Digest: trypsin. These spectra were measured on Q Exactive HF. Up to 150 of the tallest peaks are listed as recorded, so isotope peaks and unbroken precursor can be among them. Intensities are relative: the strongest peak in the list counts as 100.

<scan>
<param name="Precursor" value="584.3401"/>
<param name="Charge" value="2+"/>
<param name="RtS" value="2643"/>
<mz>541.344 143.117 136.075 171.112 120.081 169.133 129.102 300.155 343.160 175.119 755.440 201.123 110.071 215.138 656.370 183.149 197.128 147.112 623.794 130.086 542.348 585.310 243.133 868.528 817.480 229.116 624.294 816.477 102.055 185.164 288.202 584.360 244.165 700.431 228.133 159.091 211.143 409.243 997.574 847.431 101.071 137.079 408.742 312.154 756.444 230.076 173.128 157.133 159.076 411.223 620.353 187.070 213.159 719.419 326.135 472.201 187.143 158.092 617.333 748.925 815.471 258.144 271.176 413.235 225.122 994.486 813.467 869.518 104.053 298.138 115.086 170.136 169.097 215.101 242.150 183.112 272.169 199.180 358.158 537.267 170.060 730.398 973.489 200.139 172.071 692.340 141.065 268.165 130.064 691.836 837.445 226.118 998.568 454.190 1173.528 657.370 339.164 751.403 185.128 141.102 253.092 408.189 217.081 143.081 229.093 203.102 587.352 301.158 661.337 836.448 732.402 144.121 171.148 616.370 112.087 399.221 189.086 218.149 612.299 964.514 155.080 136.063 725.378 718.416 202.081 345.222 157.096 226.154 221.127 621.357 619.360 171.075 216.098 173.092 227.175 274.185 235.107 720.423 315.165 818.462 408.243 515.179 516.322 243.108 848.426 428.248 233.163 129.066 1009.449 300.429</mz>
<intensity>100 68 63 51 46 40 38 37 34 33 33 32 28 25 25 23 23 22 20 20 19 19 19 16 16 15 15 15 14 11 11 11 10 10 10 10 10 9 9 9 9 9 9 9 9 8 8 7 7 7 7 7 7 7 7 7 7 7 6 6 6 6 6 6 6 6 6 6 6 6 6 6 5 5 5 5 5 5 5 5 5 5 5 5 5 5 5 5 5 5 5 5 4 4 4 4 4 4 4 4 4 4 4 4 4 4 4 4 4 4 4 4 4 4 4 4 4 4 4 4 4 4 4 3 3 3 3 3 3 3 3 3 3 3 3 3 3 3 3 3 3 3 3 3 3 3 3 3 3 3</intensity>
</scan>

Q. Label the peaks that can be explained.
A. 102.055 (immonium E) | 112.087 (immonium R-NH3) | 143.117 (a2) | 144.121 (a2 M+1) | 158.092 (y1-NH3) | 171.112 (b2) | 175.119 (y1) | 268.165 (PVA internal) | 271.176 (y5++) | 274.185 (y2) | 300.155 (b3) | 301.158 (b3 M+1) | 312.154 (VDP internal) | 345.222 (y3) | 411.223 (VDPV internal) | 413.235 (b4) | 541.344 (y5) | 542.348 (y5 M+1) | 656.370 (y6) | 657.370 (y6 M+1) | 755.440 (y7) | 756.444 (y7 M+1) | 868.528 (y8) | 997.574 (y9)

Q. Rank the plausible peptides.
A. {"GIEIVDPVAVR": 0.99}

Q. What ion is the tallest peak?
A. mz=541.344; ion=y5; description=the last 5 residues (PVAVR), charge 1+

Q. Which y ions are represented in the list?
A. y1, y2, y3, y5, y6, y7, y8 and y9.

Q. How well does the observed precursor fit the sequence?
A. That is an error of -0.2 ppm, since the calculated m/z is 584.3402.